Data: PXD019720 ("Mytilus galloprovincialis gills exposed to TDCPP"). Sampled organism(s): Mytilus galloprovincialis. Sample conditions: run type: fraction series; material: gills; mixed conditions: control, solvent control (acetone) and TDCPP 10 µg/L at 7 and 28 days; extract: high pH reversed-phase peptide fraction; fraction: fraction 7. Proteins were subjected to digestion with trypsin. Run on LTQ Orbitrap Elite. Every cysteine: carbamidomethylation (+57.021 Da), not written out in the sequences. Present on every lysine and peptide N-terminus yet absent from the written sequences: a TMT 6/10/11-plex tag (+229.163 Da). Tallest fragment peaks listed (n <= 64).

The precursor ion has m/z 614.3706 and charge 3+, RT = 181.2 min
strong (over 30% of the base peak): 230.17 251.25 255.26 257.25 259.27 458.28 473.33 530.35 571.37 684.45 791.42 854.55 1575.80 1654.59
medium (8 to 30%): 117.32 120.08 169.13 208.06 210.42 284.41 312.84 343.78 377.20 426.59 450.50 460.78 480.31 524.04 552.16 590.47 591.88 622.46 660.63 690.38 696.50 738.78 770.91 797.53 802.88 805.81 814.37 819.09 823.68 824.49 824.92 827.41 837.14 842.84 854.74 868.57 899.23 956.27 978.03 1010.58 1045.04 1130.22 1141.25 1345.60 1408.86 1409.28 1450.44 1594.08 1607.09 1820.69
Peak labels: 230.17 (whole tag), 458.28 (b2), 473.33 (y2), 530.35 (y3), 571.37 (b3), 684.45 (b4), 690.38 (y4), 791.42 (y5), 797.53 (b5), 854.55 (b6)
First choice: IDIILGPVTCGPK
P(correct): 0.99
Modifications: only the fixed ones | Chemical formula: C78[13C]8H147N17[15N]2O22S | Mass error: +0.1 ppm | Backbone bonds with an ion: 9 of 12 | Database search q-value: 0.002 | Source protein: Fibrillin 1 (MGAL_10B052405, A0A8B6FCU4) | Taxon: Mytilus galloprovincialis